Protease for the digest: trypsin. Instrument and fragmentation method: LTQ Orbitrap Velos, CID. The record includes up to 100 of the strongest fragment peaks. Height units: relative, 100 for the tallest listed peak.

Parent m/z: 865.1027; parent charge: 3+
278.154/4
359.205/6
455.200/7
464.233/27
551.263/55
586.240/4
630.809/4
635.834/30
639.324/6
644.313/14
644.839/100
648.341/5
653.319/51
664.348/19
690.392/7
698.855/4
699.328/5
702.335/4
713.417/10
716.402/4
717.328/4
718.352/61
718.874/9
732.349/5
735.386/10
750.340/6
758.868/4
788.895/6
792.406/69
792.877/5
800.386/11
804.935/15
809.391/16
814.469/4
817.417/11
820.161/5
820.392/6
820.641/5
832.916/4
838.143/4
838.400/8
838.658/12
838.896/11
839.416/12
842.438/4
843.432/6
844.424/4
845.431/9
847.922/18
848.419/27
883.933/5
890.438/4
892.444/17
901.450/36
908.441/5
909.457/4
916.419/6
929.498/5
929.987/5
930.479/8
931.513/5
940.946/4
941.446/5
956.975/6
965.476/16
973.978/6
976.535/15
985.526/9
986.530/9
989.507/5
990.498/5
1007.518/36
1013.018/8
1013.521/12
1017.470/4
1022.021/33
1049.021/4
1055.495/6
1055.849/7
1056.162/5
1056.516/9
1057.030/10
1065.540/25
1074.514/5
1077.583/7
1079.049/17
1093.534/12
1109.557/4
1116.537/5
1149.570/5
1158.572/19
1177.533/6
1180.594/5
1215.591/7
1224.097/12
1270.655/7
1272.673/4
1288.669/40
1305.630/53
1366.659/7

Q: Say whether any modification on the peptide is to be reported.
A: None.

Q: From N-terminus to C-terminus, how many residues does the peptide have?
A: 23 amino acid residues.

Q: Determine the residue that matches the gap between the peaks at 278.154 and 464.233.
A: The step is 186.079; tryptophan (W) has residue mass 186.079 and matches it.

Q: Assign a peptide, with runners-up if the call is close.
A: KIQETLTDDNFPNTIAGAISWMK [high, 99%]

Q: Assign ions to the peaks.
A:
278.154 → y2
464.233 → y3
551.263 → y4
664.348 → y5
735.386 → y6
792.406 → y7
976.535 → y9
1077.583 → y10
1288.669 → y12
644.839 → y12^2
832.916 → y15^2
940.946 → y17^2
713.417 → b6
814.469 → b7
929.498 → b8
1158.572 → b10
1305.630 → b11
653.319 → b11^2
758.868 → b13^2
809.391 → b14^2
901.450 → b16^2
965.476 → b18^2
1022.021 → b19^2
1065.540 → b20^2
1224.097 → b22^2
718.352 → y6-17
845.431 → y8-18
1270.655 → y12-18
635.834 → y12-18^2
644.313 → b11-18^2
800.386 → b14-18^2
892.444 → b16-18^2
956.975 → b18-17^2
1013.018 → b19-18^2
1013.521 → b19-17^2
1057.030 → b20-17^2
1149.570 → b21-18^2
1215.591 → b22-17^2
941.446 → y17^2 13C

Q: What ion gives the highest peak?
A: At m/z 644.839 the ion is y12^2, which denotes the last 12 residues (PNTIAGAISWMK), charge 2+.